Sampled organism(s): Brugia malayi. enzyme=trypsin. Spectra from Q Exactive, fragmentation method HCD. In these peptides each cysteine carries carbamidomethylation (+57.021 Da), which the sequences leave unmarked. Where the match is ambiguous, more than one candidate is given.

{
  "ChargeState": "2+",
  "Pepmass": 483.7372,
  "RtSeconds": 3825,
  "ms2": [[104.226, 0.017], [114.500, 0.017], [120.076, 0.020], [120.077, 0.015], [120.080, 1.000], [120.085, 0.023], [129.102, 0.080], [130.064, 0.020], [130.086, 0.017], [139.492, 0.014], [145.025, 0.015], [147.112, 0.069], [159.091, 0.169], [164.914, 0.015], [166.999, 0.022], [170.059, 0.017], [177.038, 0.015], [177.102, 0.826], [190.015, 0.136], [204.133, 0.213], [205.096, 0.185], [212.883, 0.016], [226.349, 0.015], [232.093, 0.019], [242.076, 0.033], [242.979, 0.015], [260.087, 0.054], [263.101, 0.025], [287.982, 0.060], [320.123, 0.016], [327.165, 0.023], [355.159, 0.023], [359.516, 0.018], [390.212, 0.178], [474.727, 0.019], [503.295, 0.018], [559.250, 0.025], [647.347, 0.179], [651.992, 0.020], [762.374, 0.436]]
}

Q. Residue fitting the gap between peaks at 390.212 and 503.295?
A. The gap amounts to 113.083; the matching residue is leucine or isoleucine (L/I) at residue mass 113.084.

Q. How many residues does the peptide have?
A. Residue count: 9.

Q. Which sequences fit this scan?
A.
1. GFDGSIWGK, 0.99

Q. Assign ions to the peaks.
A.
120.08: immonium F
129.10: y1-H2O
130.09: y1-NH3
147.11: y1
159.09: immonium W
177.10: a2
204.13: y2
205.10: b2
242.08: DGS-H2O internal
260.09: DGS internal
263.10: FD internal
320.12: b3
390.21: y3
474.73: precursor-H2O++
503.30: y4
559.25: b6-H2O
647.35: y6
762.37: y7

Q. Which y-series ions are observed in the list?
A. y1, y2, y3, y4, y6 and y7.

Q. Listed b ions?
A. b2 and b3.